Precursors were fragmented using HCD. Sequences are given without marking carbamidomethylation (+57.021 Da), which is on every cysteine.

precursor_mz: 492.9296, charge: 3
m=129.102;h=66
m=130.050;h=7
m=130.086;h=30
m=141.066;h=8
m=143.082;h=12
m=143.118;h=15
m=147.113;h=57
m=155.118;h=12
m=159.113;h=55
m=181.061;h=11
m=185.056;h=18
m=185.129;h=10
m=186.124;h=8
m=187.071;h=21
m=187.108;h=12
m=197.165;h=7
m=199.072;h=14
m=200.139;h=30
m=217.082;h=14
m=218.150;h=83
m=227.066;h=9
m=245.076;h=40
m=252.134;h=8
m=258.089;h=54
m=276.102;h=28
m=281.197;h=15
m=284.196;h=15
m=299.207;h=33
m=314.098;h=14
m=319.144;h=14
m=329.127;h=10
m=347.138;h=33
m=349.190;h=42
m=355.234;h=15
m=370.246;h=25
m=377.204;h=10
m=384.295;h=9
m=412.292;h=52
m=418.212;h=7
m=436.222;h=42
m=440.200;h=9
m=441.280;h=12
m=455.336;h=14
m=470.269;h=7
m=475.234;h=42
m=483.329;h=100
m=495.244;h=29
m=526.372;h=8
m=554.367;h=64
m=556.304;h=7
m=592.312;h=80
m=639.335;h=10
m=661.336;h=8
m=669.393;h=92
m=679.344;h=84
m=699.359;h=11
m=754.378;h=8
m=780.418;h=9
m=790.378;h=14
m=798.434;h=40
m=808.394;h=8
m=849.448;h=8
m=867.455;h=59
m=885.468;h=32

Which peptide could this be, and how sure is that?
KGILAADESVGSMAK, confident, 99%

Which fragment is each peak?
483.33,b5
669.39,b7
679.34,y7
218.15,y2
592.31,y6
129.10,y1-H2O
554.37,b6
867.46,b9-H2O
147.11,y1
159.11,internal SV-CO
258.09,internal GSM-H2O
412.29,b4
349.19,y3
475.23,y5-H2O
436.22,y4
798.43,b8
245.08,internal DE
299.21,b3
347.14,internal GSMA
885.47,b9
200.14,y2-H2O
130.09,y1-NH3
276.10,internal GSM
187.07,internal AD
355.23,internal GILA
281.20,b3-H2O
284.20,internal GIL
455.34,a5
217.08,internal ES
199.07,internal ES-H2O
790.38,y8-H2O
143.08,internal AA
187.11,internal SV
185.13,internal LA
384.30,a4
780.42,b8-H2O
227.07,internal DE-H2O
808.39,y8
186.12,b2
661.34,y7-H2O
526.37,a6
418.21,y4-H2O

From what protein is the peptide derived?
Fructose-bisphosphate aldolase C (ALDOC, P09972), residues 28 to 42.